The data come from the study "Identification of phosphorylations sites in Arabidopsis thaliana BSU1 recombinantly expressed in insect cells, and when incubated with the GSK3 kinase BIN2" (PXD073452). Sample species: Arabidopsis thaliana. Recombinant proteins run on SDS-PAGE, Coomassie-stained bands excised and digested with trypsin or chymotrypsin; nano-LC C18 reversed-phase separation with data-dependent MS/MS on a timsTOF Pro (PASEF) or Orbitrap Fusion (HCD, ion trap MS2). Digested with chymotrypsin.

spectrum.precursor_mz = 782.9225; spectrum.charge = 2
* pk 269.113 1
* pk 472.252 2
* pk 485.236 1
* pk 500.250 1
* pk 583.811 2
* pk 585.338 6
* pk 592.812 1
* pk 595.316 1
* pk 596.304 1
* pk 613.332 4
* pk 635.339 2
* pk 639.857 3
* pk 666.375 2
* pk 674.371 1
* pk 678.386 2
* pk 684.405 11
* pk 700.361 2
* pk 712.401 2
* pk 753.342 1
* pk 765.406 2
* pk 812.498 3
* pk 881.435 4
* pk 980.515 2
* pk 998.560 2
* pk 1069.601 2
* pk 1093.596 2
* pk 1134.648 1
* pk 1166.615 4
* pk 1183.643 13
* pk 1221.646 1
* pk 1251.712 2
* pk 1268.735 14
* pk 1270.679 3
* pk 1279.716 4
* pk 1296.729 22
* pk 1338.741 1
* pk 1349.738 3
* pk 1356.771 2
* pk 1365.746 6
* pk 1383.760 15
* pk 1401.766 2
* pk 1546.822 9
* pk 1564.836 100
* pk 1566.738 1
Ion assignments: 269.113 = y2 +SY; 753.342 = y7; 881.435 = y8 +K; 980.515 = y9 +V; 1093.596 = y10 +L; 1221.646 = y11 +Q; 1349.738 = y12 +K; 472.252 = b5; 585.338 = b6 +L; 684.405 = b7 +V; 812.498 = b8 +K; 998.560 = b10 +GE; 1069.601 = b11 +A; 1183.643 = b12 +N; 1296.729 = b13 +I; 1383.760 = b14 +S; 666.375 = y12-H2O²⁺; 1166.615 = b12-NH3; 583.811 = b12-NH3²⁺; 639.857 = b13-H2O²⁺; 1365.746 = b14-H2O; 1268.735 = a13; 1564.836 = precursor
Peptide: GSAKQLVKGEANISY (99%)
Theoretical neutral mass: 1563.8257 Da
Bonds covered: 11 of 14
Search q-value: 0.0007